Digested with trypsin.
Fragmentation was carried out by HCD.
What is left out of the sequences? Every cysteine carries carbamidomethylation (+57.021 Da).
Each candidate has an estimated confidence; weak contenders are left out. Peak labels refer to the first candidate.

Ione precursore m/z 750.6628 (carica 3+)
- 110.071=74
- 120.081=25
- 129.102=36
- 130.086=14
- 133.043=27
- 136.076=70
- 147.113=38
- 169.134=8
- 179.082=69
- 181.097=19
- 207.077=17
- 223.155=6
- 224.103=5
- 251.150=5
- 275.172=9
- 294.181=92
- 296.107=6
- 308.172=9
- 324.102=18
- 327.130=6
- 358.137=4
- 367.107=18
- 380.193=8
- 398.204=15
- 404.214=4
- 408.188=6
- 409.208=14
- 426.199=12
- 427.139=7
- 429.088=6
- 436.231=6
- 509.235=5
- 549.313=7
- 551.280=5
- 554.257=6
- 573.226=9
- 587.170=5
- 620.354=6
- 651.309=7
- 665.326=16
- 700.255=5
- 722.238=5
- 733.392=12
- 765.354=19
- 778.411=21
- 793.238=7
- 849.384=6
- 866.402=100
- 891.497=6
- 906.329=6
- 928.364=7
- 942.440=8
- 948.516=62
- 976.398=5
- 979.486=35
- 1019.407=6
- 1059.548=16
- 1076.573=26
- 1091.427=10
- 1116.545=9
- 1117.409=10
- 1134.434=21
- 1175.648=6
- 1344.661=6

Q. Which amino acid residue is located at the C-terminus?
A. The residue is lysine (K).

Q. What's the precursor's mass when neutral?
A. Mass (neutral) 2248.967 Da, computed as (m/z − 1.00728) × 3.

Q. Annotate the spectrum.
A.
- y1 +K, 147.113
- y2 +F, 294.181
- y3 +D, 409.208
- y5 +NQ, 651.309
- y6 +N, 765.354
- y7 +T, 866.402
- y8 +I, 979.486
- y9 +H, 1116.545
- y11 +LD, 1344.661
- y15++, 942.440
- b1 +[+43.0058]-Y, 207.077
- b2 +C, 367.107
- b5 +CEH, 793.238
- b6 +L, 906.329
- b7 +L, 1019.407
- b8 +D, 1134.434
- y1-H2O, 129.102
- y1-NH3, 130.086
- a1, 179.082
- internal-HL-CO, 223.155
- internal-HL, 251.150
- internal-NQD, 358.137
- internal-EHL, 380.193
- internal-CEH, 427.139
- internal-CCEH, 587.170
- imm(H), 110.071
- imm(F), 120.081
- imm(C(cam)), 133.043
- imm(Y), 136.076

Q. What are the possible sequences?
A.
  [+43.0058]-YCCEHLLDHITNNQDFK, 99%